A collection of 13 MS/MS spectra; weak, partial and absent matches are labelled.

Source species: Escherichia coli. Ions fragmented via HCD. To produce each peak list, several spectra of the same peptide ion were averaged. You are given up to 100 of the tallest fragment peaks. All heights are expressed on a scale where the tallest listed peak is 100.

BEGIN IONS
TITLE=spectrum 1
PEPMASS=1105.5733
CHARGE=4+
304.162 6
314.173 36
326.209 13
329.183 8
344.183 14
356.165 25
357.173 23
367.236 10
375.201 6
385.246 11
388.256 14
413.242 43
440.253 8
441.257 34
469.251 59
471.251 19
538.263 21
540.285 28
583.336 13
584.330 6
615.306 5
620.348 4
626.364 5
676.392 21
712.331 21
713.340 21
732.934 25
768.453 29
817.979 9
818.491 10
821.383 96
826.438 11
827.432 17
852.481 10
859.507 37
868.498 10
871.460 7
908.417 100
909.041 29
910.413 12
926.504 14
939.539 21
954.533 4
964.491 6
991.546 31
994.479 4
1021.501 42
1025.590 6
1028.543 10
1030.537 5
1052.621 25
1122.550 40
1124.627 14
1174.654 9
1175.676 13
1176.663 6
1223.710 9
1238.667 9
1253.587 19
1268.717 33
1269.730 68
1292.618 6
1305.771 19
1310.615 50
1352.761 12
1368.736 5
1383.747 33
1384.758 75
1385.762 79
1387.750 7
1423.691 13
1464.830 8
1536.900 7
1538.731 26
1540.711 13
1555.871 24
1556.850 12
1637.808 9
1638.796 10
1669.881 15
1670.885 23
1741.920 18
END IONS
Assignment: EALVPFGKDAPLLIAVTVLTSMEASDLVDLGMTLSPADYAER
Conf.: confident
Other contenders: n/a
Assignments: [(304.162, "y2"), (375.201, "y3"), (538.263, "y4"), (821.383, "y7"), (908.417, "y8"), (1021.501, "y9"), (1122.550, "y10"), (1253.587, "y11"), (1310.615, "y12"), (1423.691, "y13"), (1538.731, "y14"), (1637.808, "y15"), (314.173, "b3"), (413.242, "b4"), (1028.543, "b10"), (1238.667, "b12"), (676.392, "b13²⁺"), (1464.830, "b14"), (732.934, "b14²⁺"), (768.453, "b15²⁺"), (817.979, "b16²⁺"), (868.498, "b17²⁺"), (1292.618, "y12-H2O"), (859.507, "b17-H2O²⁺"), (909.041, "b18-H2O²⁺"), (1268.717, "b25-H2O²⁺"), (385.246, "a4"), (818.491, "b16²⁺+i"), (1638.796, "y15+i")]

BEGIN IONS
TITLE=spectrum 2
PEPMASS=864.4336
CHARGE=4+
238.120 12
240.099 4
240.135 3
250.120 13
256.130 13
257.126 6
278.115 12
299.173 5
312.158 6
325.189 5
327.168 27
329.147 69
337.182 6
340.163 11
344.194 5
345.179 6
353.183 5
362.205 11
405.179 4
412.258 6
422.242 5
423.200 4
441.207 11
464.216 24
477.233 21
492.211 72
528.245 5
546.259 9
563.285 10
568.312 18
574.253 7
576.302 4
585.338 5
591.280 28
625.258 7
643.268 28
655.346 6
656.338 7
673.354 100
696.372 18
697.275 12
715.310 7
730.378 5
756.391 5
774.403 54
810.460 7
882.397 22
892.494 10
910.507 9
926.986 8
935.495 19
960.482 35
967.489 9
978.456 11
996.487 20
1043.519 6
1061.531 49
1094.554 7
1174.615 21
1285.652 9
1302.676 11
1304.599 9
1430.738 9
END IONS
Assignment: DVNYVPQNTSDAPAIPSAALQQLTWTPVDQSK
Conf.: probable
Other contenders: n/a
Assignments: [(362.205, "y3"), (477.233, "y4"), (576.302, "y5"), (673.354, "y6"), (337.182, "y6²⁺"), (774.403, "y7"), (960.482, "y8"), (1061.531, "y9"), (1174.615, "y10"), (1302.676, "y11"), (1430.738, "y12"), (935.495, "y17²⁺"), (329.147, "b3"), (492.211, "b4"), (591.280, "b5"), (344.194, "y3-H2O"), (345.179, "y3-NH3"), (655.346, "y6-H2O"), (756.391, "y7-H2O"), (1043.519, "y9-H2O"), (1285.652, "y11-NH3"), (926.986, "y17-NH3²⁺"), (574.253, "b5-NH3"), (464.216, "a4"), (563.285, "a5"), (238.120, "int. PSA-H2O"), (240.135, "int. APA"), (250.120, "int. NY-CO"), (256.130, "int. PSA"), (257.126, "int. QQ"), (278.115, "int. NY"), (312.158, "int. PVD"), (325.189, "int. VPQ"), (327.168, "int. PSAA"), (340.163, "int. PQN"), (441.207, "int. PQNT"), (528.245, "int. PQNTS"), (568.312, "int. PSAALQ"), (643.268, "int. PQNTSD")]

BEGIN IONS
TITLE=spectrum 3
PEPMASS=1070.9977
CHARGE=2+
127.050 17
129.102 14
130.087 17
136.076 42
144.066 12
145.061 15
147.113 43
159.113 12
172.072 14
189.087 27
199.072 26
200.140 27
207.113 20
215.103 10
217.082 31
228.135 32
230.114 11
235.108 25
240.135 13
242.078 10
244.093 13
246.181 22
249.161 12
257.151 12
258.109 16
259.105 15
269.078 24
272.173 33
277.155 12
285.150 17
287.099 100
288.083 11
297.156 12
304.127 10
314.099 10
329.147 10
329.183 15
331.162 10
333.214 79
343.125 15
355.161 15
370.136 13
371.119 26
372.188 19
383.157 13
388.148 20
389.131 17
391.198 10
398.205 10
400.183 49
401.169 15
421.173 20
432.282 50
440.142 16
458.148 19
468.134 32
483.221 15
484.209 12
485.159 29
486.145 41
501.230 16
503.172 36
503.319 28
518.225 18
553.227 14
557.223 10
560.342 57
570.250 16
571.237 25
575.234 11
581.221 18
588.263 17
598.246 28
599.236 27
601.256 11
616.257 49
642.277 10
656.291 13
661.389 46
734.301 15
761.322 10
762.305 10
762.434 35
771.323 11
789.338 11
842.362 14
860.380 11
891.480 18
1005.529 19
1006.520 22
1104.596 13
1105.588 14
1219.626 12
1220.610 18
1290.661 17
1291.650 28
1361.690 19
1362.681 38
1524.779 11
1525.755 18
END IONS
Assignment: DTN[+0.9840]GNLYAADVN[+0.9840]ETTGAVSVK
Conf.: probable
Other contenders: DTNGN[+0.9840]LYAADVN[+0.9840]ETTGAVSVK - unlikely
These differ only in where the modification sits.
Assignments, assuming the first: [(147.113, "y1"), (246.181, "y2"), (333.214, "y3"), (432.282, "y4"), (503.319, "y5"), (560.342, "y6"), (661.389, "y7"), (762.434, "y8"), (891.480, "y9"), (1105.588, "y11"), (1220.610, "y12"), (1291.650, "y13"), (1362.681, "y14"), (1525.755, "y15"), (217.082, "b2"), (389.131, "b4"), (503.172, "b5"), (616.257, "b6"), (129.102, "y1-H2O"), (130.087, "y1-NH3"), (199.072, "b2-H2O"), (314.099, "b3-H2O"), (371.119, "b4-H2O"), (485.159, "b5-H2O"), (486.145, "b5-NH3"), (598.246, "b6-H2O"), (599.236, "b6-NH3"), (189.087, "a2"), (588.263, "a6"), (172.072, "int. GN"), (200.140, "int. NL-CO"), (207.113, "int. YA-CO"), (215.103, "int. DV"), (228.135, "int. NL"), (230.114, "int. TGA"), (235.108, "int. YA"), (249.161, "int. LY-CO"), (258.109, "int. AAD"), (277.155, "int. LY"), (287.099, "int. N[+0.9840]GN"), (329.183, "int. TGAV"), (331.162, "int. TTGA"), (388.148, "int. TN[+0.9840]GN"), (391.198, "int. NLY"), (400.183, "int. N[+0.9840]GNL"), (401.169, "int. ADVN[+0.9840]"), (421.173, "int. YAAD"), (136.076, "imm. Y")]

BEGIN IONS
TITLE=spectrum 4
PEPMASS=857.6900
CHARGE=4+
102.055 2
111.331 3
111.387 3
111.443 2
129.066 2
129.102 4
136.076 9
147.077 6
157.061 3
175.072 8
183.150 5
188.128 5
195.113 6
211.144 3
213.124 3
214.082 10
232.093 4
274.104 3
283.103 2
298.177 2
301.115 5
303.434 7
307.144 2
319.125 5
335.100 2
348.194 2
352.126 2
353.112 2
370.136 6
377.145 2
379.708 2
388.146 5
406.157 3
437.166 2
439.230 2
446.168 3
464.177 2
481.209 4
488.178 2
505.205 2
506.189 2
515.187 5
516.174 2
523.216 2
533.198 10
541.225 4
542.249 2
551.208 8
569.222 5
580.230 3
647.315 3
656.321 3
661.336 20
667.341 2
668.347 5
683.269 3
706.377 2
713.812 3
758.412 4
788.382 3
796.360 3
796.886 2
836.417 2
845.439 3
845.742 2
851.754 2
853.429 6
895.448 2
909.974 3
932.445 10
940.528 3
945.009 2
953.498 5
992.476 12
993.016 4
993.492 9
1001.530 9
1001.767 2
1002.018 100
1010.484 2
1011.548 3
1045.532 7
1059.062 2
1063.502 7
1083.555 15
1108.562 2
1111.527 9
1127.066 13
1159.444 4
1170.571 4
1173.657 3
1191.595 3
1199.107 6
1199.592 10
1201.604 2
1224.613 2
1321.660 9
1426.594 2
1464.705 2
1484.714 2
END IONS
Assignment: DNIN[+0.9840]GAYKAQGVQLTAKLGYPITDDLDIYTR
Conf.: likely
Other contenders: DN[+0.9840]INGAYKAQGVQLTAKLGYPITDDLDIYTR - unlikely
These differ only in where the modification sits.
Assignments, assuming the first: [(439.230, "y3"), (667.341, "y5"), (895.448, "y7"), (1010.484, "y8"), (1111.527, "y9"), (1224.613, "y10"), (1321.660, "y11"), (661.336, "y11²⁺"), (1484.714, "y12"), (992.476, "y8-H2O"), (569.222, "b6-NH3"), (1045.532, "b20-NH3²⁺"), (853.429, "precursor-NH3⁴⁺"), (136.076, "imm. Y"), (993.492, "y8-H2O+i")]

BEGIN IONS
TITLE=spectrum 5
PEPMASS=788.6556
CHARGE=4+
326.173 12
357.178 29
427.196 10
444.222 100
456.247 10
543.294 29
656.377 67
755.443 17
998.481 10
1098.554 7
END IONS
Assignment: DQLVNEGELVLETLVIDGDENTVLVPGDR
Conf.: probable
Other contenders: n/a
Assignments: [(444.222, "y4"), (543.294, "y5"), (656.377, "y6"), (755.443, "y7"), (357.178, "b3"), (456.247, "b4"), (998.481, "b9"), (427.196, "y4-NH3")]

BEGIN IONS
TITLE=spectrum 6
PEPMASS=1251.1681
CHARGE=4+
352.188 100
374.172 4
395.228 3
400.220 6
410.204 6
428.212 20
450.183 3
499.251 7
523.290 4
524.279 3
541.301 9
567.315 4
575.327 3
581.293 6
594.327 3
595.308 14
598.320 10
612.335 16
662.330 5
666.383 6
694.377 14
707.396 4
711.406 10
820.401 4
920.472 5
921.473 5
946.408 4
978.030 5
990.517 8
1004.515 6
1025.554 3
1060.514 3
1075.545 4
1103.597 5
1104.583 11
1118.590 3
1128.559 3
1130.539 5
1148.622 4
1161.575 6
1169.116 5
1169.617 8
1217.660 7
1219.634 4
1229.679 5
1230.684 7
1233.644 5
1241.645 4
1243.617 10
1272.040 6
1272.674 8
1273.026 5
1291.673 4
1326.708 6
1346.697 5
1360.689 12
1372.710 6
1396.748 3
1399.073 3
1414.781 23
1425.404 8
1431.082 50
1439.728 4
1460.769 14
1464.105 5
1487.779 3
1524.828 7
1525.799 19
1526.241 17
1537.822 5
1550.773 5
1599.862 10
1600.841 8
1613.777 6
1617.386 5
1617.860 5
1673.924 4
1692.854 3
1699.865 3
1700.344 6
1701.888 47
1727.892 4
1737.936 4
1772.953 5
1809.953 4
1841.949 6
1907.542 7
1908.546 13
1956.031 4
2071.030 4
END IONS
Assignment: EANLIAVPGC[+57.0215]YPTAAQLALKPLIDADLLDLNQWPVINATSGVSGAGRK
Conf.: probable
Other contenders: n/a
Assignments: [(575.327, "y6"), (990.517, "y11"), (1104.583, "y12"), (1217.660, "y13"), (707.396, "y15²⁺"), (1599.862, "y16"), (1727.892, "y17"), (1841.949, "y18"), (921.473, "y18²⁺"), (978.030, "y19²⁺"), (1148.622, "y22²⁺"), (1241.645, "y24²⁺"), (1460.769, "y28²⁺"), (1524.828, "y29²⁺"), (1772.953, "y34²⁺"), (1907.542, "y37²⁺"), (1272.040, "y37³⁺"), (1431.082, "y41³⁺"), (1464.105, "y42³⁺"), (1487.779, "y43³⁺"), (428.212, "b4"), (541.301, "b5"), (612.335, "b6"), (711.406, "b7"), (1701.888, "b32²⁺"), (1396.748, "y15-NH3"), (1346.697, "y26-H2O²⁺"), (410.204, "b4-H2O"), (523.290, "b5-H2O"), (524.279, "b5-NH3"), (594.327, "b6-H2O"), (595.308, "b6-NH3"), (694.377, "b7-NH3"), (1439.728, "b14-H2O"), (1692.854, "b32-H2O²⁺"), (400.220, "a4"), (374.172, "int. NATS"), (1600.841, "y16+i")]

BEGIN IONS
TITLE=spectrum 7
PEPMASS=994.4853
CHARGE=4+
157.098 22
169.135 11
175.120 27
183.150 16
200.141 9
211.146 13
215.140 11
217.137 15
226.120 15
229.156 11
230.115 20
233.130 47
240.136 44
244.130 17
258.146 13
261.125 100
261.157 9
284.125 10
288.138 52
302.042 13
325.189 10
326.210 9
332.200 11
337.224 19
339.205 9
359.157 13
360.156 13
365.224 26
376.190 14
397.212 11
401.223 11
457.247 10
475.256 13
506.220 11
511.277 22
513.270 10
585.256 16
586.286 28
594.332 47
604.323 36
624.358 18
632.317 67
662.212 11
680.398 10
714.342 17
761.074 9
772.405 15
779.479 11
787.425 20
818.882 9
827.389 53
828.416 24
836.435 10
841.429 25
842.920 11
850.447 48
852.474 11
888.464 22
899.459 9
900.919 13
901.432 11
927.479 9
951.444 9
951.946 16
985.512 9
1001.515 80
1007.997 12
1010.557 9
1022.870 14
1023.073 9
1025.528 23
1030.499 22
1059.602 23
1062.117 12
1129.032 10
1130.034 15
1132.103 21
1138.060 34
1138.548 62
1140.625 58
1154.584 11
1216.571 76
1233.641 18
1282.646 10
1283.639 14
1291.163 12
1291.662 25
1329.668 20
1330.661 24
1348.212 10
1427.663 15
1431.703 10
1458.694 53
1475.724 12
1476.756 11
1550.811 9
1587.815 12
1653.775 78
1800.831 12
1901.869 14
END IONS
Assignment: DRFN[+0.9840]VPVSDADIEKLPYITFPEGSEEHTYLHAQR
Conf.: confident
Other contenders: n/a
Assignments: [(175.120, "y1"), (511.277, "y4"), (624.358, "y5"), (787.425, "y6"), (888.464, "y7"), (1025.528, "y8"), (513.270, "y8²⁺"), (1154.584, "y9"), (1283.639, "y10"), (1427.663, "y12"), (714.342, "y12²⁺"), (1653.775, "y14"), (827.389, "y14²⁺"), (1800.831, "y15"), (900.919, "y15²⁺"), (1901.869, "y16"), (951.444, "y16²⁺"), (1007.997, "y17²⁺"), (1138.060, "y19²⁺"), (1330.661, "b12"), (1587.815, "b14"), (899.459, "b16²⁺"), (1475.724, "b26²⁺"), (818.882, "y14-NH3²⁺"), (1129.032, "y19-H2O²⁺"), (284.125, "int. PEG"), (475.256, "int. PYIT"), (585.256, "int. PVSDAD"), (901.432, "y15²⁺+i"), (951.946, "y16²⁺+i"), (1138.548, "y19²⁺+i")]

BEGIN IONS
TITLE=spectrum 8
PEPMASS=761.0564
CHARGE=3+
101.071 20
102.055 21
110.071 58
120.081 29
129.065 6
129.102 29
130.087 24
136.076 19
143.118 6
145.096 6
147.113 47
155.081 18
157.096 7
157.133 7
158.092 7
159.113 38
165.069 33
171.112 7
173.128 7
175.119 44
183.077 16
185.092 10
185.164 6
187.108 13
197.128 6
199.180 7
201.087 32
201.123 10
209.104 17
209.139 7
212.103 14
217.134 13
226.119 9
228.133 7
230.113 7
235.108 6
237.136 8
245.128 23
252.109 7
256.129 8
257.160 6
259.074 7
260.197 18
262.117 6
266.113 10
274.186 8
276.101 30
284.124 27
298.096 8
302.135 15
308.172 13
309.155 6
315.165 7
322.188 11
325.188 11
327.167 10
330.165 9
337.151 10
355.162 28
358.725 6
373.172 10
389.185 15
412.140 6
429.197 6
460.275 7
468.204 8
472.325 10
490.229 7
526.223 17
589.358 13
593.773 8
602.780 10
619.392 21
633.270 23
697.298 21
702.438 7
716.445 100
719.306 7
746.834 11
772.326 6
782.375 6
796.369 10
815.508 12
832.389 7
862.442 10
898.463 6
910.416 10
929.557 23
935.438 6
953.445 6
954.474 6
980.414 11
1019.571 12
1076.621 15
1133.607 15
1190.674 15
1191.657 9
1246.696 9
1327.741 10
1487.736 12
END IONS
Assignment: EATAIAHVC[+57.0215]HN[+0.9840]FNVPFVVVR
Conf.: confident
Other contenders: n/a
Assignments: [(175.119, "y1"), (274.186, "y2"), (472.325, "y4"), (619.392, "y5"), (716.445, "y6"), (358.725, "y6²⁺"), (815.508, "y7"), (929.557, "y8"), (1076.621, "y9"), (1191.657, "y10"), (898.463, "y15²⁺"), (201.087, "b2"), (302.135, "b3"), (373.172, "b4"), (953.445, "b9"), (158.092, "y1-NH3"), (257.160, "y2-NH3"), (183.077, "b2-H2O"), (284.124, "b3-H2O"), (355.162, "b4-H2O"), (935.438, "b9-H2O"), (102.055, "a1"), (308.172, "int. AHV"), (322.188, "int. IAH"), (468.204, "int. AHVC[+57.0215]"), (110.071, "imm. H"), (120.081, "imm. F")]

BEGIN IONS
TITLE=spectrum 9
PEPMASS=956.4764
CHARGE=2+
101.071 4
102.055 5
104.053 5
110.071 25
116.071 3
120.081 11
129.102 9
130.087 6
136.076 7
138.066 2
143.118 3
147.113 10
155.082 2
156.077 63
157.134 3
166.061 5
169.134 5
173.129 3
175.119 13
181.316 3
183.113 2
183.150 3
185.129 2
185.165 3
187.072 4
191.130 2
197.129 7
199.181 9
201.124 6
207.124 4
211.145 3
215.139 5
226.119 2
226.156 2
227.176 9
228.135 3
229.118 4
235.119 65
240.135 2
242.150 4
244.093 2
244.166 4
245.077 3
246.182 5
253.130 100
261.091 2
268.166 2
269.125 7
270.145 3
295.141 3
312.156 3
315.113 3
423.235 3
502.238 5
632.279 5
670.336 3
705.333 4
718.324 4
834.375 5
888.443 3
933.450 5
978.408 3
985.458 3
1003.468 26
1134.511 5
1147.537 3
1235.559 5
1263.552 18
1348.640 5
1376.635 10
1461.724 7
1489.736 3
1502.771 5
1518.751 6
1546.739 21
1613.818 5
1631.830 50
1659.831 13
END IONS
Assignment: ERPGVMFADMELIGIPH
Conf.: confident
Other contenders: n/a
Assignments: [(156.077, "y1"), (253.130, "y2"), (423.235, "y4"), (670.336, "b6"), (888.443, "b8"), (1003.468, "b9"), (502.238, "b9²⁺"), (1134.511, "b10"), (1263.552, "b11"), (632.279, "b11²⁺"), (1376.635, "b12"), (1546.739, "b14"), (1659.831, "b15"), (138.066, "y1-H2O"), (235.119, "y2-H2O"), (269.125, "b2-NH3"), (985.458, "b9-H2O"), (102.055, "a1"), (1235.559, "a11"), (1348.640, "a12"), (1518.751, "a14"), (1631.830, "a15"), (155.082, "int. PG"), (183.150, "int. IP-CO"), (187.072, "int. AD"), (199.181, "int. LI-CO"), (211.145, "int. IP"), (227.176, "int. LI"), (261.091, "int. ME"), (268.166, "int. GIP"), (104.053, "imm. M"), (110.071, "imm. H"), (120.081, "imm. F")]

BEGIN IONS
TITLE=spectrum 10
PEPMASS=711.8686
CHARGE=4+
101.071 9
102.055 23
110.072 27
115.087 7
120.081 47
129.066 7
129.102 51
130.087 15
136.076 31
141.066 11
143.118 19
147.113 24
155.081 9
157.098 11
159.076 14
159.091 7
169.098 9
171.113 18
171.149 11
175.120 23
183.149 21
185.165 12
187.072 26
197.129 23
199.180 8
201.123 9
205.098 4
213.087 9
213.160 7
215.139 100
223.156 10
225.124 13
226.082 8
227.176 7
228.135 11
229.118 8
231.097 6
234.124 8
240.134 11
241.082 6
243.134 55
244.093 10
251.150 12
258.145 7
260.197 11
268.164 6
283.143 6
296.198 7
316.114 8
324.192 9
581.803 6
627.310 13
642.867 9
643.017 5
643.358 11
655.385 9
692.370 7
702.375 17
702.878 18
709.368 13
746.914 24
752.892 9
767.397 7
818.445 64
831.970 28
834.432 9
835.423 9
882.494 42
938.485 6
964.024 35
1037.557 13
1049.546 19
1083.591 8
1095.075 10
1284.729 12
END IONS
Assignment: ELVGEENFYTGIAHGEQERLQLALK
Conf.: probable
Other contenders: n/a
Assignments: [(147.113, "y1"), (260.197, "y2"), (1284.729, "y11"), (642.867, "y11²⁺"), (746.914, "y13²⁺"), (831.970, "y15²⁺"), (882.494, "y16²⁺"), (964.024, "y17²⁺"), (643.017, "y17³⁺"), (1037.557, "y18²⁺"), (243.134, "b2"), (129.102, "y1-H2O"), (130.087, "y1-NH3"), (702.878, "y12-NH3²⁺"), (225.124, "b2-H2O"), (324.192, "b3-H2O"), (102.055, "a1"), (215.139, "a2"), (141.066, "int. TG-H2O"), (143.118, "int. GI-CO"), (157.098, "int. VG"), (159.076, "int. TG"), (171.113, "int. GI"), (185.165, "int. LV-CO"), (187.072, "int. GE"), (213.160, "int. LV"), (226.082, "int. EN-H2O"), (244.093, "int. EN"), (316.114, "int. GEE"), (101.071, "imm. Q"), (110.072, "imm. H"), (120.081, "imm. F"), (136.076, "imm. Y"), (643.358, "y17³⁺+i")]

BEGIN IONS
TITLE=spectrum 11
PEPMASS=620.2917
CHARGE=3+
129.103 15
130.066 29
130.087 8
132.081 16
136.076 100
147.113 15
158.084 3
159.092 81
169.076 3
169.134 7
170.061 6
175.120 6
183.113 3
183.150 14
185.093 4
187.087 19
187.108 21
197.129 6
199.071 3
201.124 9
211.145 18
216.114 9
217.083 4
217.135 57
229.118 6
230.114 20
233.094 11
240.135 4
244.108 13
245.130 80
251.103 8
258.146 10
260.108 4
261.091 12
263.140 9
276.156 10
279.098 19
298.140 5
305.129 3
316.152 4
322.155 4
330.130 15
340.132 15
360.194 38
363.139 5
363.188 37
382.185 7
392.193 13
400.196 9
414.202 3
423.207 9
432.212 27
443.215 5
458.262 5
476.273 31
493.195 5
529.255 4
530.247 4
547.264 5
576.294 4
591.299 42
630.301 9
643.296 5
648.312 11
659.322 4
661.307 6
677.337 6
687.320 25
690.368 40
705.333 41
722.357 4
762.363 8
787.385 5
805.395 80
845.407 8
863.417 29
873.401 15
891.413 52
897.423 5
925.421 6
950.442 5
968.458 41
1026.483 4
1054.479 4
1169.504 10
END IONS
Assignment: ENRFTGWYDVDLSEK
Conf.: confident
Other contenders: n/a
Assignments: [(147.113, "y1"), (276.156, "y2"), (363.188, "y3"), (476.273, "y4"), (591.299, "y5"), (690.368, "y6"), (805.395, "y7"), (968.458, "y8"), (400.196, "b3"), (547.264, "b4"), (648.312, "b5"), (705.333, "b6"), (891.413, "b7"), (1054.479, "b8"), (1169.504, "b9"), (129.103, "y1-H2O"), (130.087, "y1-NH3"), (258.146, "y2-H2O"), (458.262, "y4-H2O"), (787.385, "y7-H2O"), (950.442, "y8-H2O"), (382.185, "b3-H2O"), (529.255, "b4-H2O"), (630.301, "b5-H2O"), (687.320, "b6-H2O"), (873.401, "b7-H2O"), (677.337, "a6"), (863.417, "a7"), (1026.483, "a8"), (183.113, "int. LS-H2O"), (199.071, "int. SE-H2O"), (201.124, "int. LS"), (216.114, "int. GW-CO"), (217.083, "int. SE"), (229.118, "int. DL"), (244.108, "int. GW"), (251.103, "int. YD-CO"), (279.098, "int. YD"), (298.140, "int. DLS-H2O"), (316.152, "int. DLS"), (330.130, "int. DVD"), (443.215, "int. DVDL"), (493.195, "int. YDVD"), (136.076, "imm. Y"), (159.092, "imm. W")]

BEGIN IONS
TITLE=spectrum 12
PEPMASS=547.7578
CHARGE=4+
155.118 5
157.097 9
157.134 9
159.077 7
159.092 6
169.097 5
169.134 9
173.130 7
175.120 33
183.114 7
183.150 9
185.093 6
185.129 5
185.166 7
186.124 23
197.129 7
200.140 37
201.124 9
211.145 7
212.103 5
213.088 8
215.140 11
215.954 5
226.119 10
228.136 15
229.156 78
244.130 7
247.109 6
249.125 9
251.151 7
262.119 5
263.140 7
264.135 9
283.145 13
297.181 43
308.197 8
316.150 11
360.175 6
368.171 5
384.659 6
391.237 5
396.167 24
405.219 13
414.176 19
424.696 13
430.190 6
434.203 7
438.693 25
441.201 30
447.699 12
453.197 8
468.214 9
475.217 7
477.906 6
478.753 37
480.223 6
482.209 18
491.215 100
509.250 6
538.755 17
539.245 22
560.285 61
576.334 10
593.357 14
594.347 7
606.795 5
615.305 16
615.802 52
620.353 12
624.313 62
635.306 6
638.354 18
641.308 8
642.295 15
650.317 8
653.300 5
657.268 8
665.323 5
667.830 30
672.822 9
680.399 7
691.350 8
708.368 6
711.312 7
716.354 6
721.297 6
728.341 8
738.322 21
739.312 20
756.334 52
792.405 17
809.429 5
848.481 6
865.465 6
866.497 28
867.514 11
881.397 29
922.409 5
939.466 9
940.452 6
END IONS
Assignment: EFHLDN[+0.9840]PSQYFTDYVRR
Conf.: confident
Other contenders: n/a
Assignments: [(175.120, "y1"), (593.357, "y4"), (297.181, "y4²⁺"), (809.429, "y6"), (405.219, "y6²⁺"), (478.753, "y7²⁺"), (560.285, "y8²⁺"), (624.313, "y9²⁺"), (667.830, "y10²⁺"), (716.354, "y11²⁺"), (477.906, "y11³⁺"), (414.176, "b3"), (264.135, "b4²⁺"), (642.295, "b5"), (576.334, "y4-NH3"), (691.350, "y5-NH3"), (792.405, "y6-NH3"), (939.466, "y7-NH3"), (615.305, "y9-H2O²⁺"), (615.802, "y9-NH3²⁺"), (396.167, "b3-H2O"), (509.250, "b4-H2O"), (739.312, "b6-H2O"), (249.125, "a2"), (441.201, "int. LDN[+0.9840]P")]

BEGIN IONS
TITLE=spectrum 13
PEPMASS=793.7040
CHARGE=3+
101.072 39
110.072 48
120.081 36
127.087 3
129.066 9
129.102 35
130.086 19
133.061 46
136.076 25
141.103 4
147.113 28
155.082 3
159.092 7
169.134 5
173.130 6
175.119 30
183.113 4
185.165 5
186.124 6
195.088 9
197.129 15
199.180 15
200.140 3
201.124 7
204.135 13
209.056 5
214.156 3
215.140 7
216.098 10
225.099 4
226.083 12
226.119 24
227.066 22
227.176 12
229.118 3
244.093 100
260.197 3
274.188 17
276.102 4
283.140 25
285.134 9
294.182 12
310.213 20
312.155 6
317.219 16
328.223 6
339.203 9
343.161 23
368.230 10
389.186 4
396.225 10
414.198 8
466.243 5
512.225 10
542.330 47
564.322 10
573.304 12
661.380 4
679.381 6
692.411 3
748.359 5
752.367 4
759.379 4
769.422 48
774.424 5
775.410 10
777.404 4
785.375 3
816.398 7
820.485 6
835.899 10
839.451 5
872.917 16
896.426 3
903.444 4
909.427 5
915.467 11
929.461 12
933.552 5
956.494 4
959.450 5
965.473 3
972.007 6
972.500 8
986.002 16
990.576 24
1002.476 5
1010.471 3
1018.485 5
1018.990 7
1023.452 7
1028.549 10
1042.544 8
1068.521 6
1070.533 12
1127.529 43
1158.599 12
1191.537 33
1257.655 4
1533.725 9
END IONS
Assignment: DQVAFFHGC[+57.0215]FVN[+0.9840]YNHPQLGK
Conf.: probable
Other contenders: DQVAFFHGC[+57.0215]FVNYN[+0.9840]HPQLGK - unlikely
These differ only in where the modification sits.
Assignments, assuming the first: [(147.113, "y1"), (204.135, "y2"), (317.219, "y3"), (542.330, "y5"), (956.494, "y8"), (244.093, "b2"), (343.161, "b3"), (414.198, "b4"), (129.102, "y1-H2O"), (130.086, "y1-NH3"), (186.124, "y2-H2O"), (1010.471, "y17-NH3²⁺"), (226.083, "b2-H2O"), (227.066, "b2-NH3"), (216.098, "a2"), (339.203, "int. PQL"), (396.225, "int. PQLG"), (512.225, "int. YNHP"), (101.072, "imm. Q"), (110.072, "imm. H"), (120.081, "imm. F"), (136.076, "imm. Y")]